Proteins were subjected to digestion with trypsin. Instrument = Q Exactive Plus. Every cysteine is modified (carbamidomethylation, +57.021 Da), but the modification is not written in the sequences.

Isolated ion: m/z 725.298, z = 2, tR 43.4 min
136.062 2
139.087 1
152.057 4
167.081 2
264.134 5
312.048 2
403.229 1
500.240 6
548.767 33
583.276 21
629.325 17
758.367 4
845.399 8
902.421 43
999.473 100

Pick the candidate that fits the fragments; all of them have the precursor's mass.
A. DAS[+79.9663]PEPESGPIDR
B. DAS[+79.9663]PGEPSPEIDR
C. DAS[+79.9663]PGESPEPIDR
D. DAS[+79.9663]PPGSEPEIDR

D.

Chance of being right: 0.99
Interpreted peaks: 403.229 -> y(3), 500.240 -> y(9)²⁺, 548.767 -> y(10)²⁺, 583.276 -> y(11)-H3PO4²⁺, 629.325 -> y(5), 758.367 -> y(6), 845.399 -> y(7), 902.421 -> y(8), 999.473 -> y(9)